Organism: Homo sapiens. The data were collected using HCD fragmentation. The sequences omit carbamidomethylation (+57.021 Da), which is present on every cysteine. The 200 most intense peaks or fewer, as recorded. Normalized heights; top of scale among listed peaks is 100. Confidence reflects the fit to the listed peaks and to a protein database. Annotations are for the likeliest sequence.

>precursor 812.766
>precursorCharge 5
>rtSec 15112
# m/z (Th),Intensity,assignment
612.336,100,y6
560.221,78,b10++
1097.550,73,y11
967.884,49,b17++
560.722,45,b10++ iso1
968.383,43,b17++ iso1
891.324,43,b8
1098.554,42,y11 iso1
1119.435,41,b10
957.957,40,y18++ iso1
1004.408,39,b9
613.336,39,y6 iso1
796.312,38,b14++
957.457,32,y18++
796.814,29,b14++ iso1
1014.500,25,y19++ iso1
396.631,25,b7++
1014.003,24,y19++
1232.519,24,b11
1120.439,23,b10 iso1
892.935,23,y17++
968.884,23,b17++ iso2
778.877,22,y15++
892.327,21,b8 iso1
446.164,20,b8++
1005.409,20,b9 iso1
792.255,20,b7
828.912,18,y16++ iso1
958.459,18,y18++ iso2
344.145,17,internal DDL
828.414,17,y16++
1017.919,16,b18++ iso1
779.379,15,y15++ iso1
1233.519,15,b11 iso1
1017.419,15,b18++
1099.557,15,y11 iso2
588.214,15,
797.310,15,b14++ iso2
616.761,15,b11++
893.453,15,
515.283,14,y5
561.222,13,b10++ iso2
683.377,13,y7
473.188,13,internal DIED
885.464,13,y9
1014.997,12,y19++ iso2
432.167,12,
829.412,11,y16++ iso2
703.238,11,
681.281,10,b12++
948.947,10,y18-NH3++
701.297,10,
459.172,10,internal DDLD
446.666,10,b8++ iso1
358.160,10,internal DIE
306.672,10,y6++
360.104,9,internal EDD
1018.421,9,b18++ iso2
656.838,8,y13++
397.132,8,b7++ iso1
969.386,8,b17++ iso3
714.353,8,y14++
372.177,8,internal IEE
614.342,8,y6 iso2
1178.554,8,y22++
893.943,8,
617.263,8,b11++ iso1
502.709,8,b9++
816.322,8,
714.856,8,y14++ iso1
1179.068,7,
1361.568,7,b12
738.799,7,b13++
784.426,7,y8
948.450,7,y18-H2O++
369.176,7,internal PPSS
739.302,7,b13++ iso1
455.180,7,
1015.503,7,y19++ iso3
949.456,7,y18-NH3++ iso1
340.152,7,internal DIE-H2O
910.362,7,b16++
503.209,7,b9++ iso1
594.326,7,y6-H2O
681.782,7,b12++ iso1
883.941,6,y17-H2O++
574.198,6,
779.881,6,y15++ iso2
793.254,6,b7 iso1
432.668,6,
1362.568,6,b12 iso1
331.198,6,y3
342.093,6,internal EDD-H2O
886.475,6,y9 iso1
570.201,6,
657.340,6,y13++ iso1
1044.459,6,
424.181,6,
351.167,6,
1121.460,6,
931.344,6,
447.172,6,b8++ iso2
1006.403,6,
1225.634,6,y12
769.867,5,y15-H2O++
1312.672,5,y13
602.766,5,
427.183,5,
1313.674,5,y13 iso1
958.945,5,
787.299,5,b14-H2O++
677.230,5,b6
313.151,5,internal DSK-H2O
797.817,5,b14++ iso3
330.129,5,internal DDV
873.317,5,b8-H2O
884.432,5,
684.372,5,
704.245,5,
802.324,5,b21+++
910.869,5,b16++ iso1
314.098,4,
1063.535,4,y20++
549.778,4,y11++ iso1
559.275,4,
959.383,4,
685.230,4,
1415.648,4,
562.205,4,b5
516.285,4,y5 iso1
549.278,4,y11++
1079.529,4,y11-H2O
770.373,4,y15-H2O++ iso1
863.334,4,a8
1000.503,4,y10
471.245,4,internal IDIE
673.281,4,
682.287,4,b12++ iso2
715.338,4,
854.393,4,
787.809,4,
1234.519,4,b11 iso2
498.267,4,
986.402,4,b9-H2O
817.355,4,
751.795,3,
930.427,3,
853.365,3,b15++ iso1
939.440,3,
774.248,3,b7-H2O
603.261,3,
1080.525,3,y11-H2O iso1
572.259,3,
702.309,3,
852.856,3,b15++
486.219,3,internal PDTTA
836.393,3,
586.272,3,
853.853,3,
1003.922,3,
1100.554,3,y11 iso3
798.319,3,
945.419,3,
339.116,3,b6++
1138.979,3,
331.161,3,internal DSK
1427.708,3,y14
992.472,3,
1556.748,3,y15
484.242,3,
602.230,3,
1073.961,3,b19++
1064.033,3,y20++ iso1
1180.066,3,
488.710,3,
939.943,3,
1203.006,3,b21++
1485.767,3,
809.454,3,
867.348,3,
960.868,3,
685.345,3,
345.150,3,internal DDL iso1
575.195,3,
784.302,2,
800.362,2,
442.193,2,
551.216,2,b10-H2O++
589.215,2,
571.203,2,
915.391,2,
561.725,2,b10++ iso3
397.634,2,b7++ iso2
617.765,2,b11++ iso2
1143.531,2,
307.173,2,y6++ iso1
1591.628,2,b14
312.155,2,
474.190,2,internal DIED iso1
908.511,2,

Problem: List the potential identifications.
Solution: HDGHDDDVIDIEDDLDDVIEEVEDSKPDTTAPPSSPK [near certain]

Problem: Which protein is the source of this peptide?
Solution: Calnexin (CANX, P27824), residues 21 to 57.

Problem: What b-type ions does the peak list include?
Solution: b5, b6, b7, b8, b9, b10, b11, b12, b13, b14, b15, b16, b17, b18, b19 and b21.

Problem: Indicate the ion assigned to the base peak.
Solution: You are looking at y6 at m/z 612.336, which corresponds to the last 6 residues (PPSSPK), charge 1+.